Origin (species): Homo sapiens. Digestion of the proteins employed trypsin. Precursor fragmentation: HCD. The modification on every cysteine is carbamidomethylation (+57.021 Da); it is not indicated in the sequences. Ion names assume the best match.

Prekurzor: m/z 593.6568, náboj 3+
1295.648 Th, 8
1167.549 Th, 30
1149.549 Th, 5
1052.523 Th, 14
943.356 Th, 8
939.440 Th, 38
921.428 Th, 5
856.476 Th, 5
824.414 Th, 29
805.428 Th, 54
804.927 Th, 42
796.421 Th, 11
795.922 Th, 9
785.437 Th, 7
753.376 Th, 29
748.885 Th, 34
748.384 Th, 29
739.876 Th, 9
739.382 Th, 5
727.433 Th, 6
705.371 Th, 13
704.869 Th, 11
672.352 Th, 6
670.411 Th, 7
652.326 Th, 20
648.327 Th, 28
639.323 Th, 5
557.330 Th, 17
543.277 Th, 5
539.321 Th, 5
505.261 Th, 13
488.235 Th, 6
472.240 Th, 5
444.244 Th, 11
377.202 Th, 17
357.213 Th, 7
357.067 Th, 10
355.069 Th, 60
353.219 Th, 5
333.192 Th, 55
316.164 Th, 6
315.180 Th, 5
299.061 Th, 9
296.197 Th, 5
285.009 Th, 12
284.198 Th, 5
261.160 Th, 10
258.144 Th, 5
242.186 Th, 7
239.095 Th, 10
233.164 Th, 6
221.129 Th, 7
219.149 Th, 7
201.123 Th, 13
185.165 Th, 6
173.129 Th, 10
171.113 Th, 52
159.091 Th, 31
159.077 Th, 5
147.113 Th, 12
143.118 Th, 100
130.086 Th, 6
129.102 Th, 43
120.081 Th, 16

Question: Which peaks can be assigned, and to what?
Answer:
m/z 147.113: y1+ +K
m/z 377.202: y3+ +TE
m/z 505.261: y4+ +Q
m/z 652.326: y5+ +F
m/z 753.376: y6+ +T
m/z 824.414: y7+ +A
m/z 939.440: y8+ +N(deam)
m/z 1052.523: y9+ +L
m/z 1167.549: y10+ +D
m/z 1295.648: y11+ +K
m/z 648.327: y11++
m/z 704.869: y12++ +I
m/z 748.384: y13++ +S
m/z 804.927: y14++ +I
m/z 171.113: b2+ +AV
m/z 284.198: b3+ +I
m/z 727.433: b7+
m/z 129.102: y1-H2O+
m/z 130.086: y1-NH3+
m/z 258.144: y2-H2O+
m/z 488.235: y4-NH3+
m/z 921.428: y8-H2O+
m/z 1149.549: y10-H2O+
m/z 639.323: y11-H2O++
m/z 739.382: y13-H2O++
m/z 739.876: y13-NH3++
m/z 795.922: y14-H2O++
m/z 353.219: b4-H2O+
m/z 143.118: a2+
m/z 173.129: int. IS-CO
m/z 201.123: int. IS
m/z 242.186: int. IK
m/z 357.213: int. IKD
m/z 444.244: int. SIKD
m/z 472.240: int. KDLN(deam)
m/z 120.081: imm F
m/z 705.371: y12++ 13C
m/z 748.885: y13++ 13C
m/z 796.421: y14-H2O++ 13C
m/z 805.428: y14++ 13C

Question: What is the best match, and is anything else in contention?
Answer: AVISIKDLN(deam)ATFQTEK
ID confidence: 0.99
Close rivals: -

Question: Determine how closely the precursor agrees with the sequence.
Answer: The error is +1.3 ppm relative to the theoretical m/z of 593.6560.

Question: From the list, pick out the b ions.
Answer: b2, b3 and b7.